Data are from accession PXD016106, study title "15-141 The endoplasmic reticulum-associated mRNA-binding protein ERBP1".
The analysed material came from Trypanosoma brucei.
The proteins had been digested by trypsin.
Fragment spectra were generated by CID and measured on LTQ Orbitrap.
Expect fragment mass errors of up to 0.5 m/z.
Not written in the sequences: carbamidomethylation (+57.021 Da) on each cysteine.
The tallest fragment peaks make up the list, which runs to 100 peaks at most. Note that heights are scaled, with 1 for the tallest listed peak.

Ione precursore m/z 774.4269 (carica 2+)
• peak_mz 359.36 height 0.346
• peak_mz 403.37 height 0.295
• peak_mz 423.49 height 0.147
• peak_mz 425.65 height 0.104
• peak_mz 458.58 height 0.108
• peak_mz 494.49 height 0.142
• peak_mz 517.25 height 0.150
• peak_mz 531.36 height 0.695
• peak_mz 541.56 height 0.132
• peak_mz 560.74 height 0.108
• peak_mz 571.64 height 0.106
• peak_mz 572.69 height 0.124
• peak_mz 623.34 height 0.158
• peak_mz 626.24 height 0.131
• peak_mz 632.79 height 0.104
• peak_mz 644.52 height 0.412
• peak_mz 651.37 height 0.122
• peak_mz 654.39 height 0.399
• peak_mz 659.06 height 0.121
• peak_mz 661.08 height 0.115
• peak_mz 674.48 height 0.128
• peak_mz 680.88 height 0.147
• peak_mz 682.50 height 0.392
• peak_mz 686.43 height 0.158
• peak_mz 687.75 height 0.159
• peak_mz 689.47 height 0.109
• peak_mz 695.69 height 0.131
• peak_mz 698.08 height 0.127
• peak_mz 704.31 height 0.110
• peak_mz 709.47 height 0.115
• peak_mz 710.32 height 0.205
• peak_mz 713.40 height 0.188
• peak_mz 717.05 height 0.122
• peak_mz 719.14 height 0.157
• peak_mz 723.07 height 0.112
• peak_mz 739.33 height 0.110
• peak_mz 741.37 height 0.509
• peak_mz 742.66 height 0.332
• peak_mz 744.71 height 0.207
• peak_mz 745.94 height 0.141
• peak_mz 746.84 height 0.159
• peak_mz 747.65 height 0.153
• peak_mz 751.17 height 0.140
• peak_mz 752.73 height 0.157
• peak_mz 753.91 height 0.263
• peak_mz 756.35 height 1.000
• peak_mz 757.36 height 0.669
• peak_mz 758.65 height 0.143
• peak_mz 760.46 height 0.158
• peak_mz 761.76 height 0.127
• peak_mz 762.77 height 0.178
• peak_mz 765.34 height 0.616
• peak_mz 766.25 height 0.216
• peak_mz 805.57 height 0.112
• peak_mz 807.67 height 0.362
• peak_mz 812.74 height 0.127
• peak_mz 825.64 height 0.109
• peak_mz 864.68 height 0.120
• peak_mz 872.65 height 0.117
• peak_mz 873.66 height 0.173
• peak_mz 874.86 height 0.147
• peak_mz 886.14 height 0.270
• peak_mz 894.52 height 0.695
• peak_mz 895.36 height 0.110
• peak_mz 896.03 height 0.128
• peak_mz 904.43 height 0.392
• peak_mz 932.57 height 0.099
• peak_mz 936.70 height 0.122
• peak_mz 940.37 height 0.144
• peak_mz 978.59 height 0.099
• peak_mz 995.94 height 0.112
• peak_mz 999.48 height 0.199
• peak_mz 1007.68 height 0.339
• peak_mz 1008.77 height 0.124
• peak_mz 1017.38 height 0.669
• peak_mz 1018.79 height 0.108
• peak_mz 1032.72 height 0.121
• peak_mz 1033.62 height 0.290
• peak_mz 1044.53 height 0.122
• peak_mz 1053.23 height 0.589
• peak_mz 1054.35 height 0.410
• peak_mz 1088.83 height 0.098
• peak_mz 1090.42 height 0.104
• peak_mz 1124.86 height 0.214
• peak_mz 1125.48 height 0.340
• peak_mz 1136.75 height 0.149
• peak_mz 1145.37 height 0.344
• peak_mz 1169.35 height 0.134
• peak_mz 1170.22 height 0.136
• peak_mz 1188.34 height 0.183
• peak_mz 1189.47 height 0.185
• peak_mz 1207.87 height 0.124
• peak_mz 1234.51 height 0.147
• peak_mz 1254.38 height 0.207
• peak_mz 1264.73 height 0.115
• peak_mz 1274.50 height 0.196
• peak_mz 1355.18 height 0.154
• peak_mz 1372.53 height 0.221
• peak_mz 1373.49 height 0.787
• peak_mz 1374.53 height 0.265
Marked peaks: 894.52 is y(7), 531.36 is y(4), 1017.38 is b(10), 765.34 is prec-H2O++, 741.37 is b(8), 644.52 is y(5), 654.39 is b(7), 904.43 is b(9), 682.50 is y(12)++, 807.67 is y(6), 1007.68 is y(8), 403.37 is y(3), 999.48 is b(10)-H2O, 1136.75 is y(9), 1008.77 is y(8) iso1, 1264.73 is y(11), 895.36 is y(7) iso1
Suggested sequence: AIVGAELSYIQEVR (secure)
Modifications: none
Chemical formula: C69H114N18O22
Calculated mass: 1546.8355 Da
Error: +2.4 ppm
Explained intensity: 29%
Precursor neutral mass: 1546.839 Da